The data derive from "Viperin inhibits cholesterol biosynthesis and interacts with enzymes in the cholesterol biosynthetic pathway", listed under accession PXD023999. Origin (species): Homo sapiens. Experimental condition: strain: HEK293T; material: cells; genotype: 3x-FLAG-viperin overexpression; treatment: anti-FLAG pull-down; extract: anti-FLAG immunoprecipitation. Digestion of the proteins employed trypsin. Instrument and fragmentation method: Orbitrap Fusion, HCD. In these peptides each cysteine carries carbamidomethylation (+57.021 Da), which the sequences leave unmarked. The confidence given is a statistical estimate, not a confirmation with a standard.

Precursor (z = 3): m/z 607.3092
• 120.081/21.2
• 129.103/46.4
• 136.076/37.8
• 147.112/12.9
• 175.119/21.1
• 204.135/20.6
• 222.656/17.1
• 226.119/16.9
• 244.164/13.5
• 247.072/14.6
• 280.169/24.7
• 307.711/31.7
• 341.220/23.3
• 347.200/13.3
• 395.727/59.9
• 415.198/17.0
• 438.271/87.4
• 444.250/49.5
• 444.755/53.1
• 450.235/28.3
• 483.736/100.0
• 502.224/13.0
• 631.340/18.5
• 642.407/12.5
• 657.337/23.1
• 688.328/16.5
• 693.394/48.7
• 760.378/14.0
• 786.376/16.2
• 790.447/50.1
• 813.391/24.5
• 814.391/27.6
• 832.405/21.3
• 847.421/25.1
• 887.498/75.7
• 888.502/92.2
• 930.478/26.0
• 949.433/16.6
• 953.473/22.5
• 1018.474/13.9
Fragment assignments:
129.103,y_1-18
847.421,y_8
832.405,y_15^2
120.081,imm. F
204.135,y_2
631.340,y_6
415.198,y_8-18^2
688.328,b_12^2
760.378,y_7
1018.474,y_10
147.112,y_1
642.407,b_5
Sequence: RKPLFCGNSEADQLGK
Assignment confidence: 0.99
Other possibilities: none
PTMs: only the fixed ones
Formula: C77H126N24O25S
Mass error: +0.6 ppm
Share of listed intensity explained: 19%
Cleavages seen: 9 of 15
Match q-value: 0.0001
Protein: Cyclin-dependent kinase 4 (CDK4, P11802)
Protein positions: 210-225
Organism: Homo sapiens